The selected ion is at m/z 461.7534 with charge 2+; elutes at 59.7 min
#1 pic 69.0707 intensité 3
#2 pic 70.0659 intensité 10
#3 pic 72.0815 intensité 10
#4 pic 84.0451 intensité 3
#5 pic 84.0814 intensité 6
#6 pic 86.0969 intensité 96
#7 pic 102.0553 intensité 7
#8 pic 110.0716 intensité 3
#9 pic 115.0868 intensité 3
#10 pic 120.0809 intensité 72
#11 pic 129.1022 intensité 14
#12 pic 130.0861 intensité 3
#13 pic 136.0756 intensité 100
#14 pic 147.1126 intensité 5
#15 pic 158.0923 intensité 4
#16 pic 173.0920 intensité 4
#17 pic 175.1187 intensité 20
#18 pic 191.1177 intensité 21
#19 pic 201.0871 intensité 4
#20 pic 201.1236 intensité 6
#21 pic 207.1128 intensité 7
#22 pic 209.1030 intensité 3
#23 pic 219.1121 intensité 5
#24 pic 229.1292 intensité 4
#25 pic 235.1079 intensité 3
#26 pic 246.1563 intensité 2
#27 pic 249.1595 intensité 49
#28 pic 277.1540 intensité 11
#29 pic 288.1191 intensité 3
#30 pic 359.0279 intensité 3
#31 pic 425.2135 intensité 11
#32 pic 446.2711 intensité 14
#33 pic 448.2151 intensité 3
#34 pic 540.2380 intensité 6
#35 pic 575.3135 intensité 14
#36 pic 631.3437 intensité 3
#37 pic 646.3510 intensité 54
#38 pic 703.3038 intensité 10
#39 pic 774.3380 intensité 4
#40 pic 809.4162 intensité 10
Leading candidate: LYAESLAR, probability 99%
PTMs: none
Formula: C41H67N11O13
Calculated mass: 921.4920 Da
Matched intensity: 68%
Neutral mass: 921.492 Da
Order taken from the database: S5-L6
Assigned peaks:
84.05: imm(E-H2O)
86.10: imm(L/I)
102.06: imm(E)
136.08: imm(Y)
158.09: y1-NH3
173.09: internal AE-CO
175.12: y1
201.09: internal AE
201.12: internal SL
207.11: internal YA-CO
229.13: y2-NH3
235.11: internal YA
246.16: y2
249.16: a2
277.15: b2
288.12: internal AES
446.27: y4
575.31: y5
646.35: y6
809.42: y7

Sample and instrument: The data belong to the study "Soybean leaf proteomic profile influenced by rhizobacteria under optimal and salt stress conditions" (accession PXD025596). Organism of origin: Glycine max. Recorded for this sample: material: leaf; setting: growth chamber, vermiculite; time: 28 days after planting. The digestion used trypsin. Instrument = Q Exactive HF.